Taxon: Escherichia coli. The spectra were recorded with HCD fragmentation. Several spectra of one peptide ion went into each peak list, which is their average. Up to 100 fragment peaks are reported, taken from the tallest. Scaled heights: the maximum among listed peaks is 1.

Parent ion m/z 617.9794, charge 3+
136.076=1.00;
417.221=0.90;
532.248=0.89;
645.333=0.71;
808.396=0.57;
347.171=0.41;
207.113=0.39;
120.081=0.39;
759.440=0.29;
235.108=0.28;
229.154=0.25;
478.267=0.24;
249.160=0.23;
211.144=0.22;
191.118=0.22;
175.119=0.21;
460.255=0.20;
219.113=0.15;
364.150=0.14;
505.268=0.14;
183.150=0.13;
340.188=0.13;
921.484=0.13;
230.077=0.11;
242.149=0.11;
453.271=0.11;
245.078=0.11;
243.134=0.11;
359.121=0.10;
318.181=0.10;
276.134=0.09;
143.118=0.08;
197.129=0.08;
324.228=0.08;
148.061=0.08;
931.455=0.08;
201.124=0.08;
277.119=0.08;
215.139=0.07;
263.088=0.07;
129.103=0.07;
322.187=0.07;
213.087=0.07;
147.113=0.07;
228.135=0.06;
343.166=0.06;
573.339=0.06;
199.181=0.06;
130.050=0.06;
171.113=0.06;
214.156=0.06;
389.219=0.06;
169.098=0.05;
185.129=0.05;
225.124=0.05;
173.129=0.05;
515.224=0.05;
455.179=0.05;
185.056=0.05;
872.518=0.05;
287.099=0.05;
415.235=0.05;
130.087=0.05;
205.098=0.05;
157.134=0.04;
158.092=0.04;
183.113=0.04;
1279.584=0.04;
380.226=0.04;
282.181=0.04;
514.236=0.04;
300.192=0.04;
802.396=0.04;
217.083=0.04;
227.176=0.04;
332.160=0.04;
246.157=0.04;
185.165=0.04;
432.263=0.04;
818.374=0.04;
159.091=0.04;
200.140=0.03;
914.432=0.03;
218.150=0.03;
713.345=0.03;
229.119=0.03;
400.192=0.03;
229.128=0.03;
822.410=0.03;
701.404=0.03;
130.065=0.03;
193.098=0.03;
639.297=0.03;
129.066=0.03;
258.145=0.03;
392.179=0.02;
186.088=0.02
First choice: AFQIINDELYLDGNAR [99%]
Mods: none
Chemical formula: C82H126N22O27
Theoretical neutral mass: 1850.9163 Da
Explained intensity: 64%
Bond coverage: 11 of 15
Order not fixed by the main ion series: A1-F2, N6-E8, G13-N14
Peak annotations: Imm-Y at 136.076; y(4) at 417.221; y(5) at 532.248; y(6) at 645.333; y(7) at 808.396; b(3) at 347.171; Imm-F at 120.081; a(2) at 191.118; y(1) at 175.119; b(4) at 460.255; b(2) at 219.113; internal LYLD at 505.268; y(8) at 921.484; internal ND at 230.077; internal QI at 242.149; internal DE at 245.078; internal EL at 243.134; internal NDE at 359.121; internal FQ at 276.134; b(8) at 931.455; internal LD-28 at 201.124; internal EL-28 at 215.139; internal IN at 228.135; internal IND at 343.166; b(5) at 573.339; internal II-28 at 199.181; internal QI-28 at 214.156; internal FQI at 389.219; internal EL-18 at 225.124; y(5)-17 at 515.224; internal DGN at 287.099; y(1)-17 at 158.092; y(11) at 1279.584; y(5)-18 at 514.236; internal DE-28 at 217.083; internal II at 227.176; y(2) at 246.157; a(4) at 432.263; internal IN-28 at 200.140; b(8)-17 at 914.432; internal LD at 229.119; y(4)-17 at 400.192; y(2)-17 at 229.128; internal YLD at 392.179; internal NA at 186.088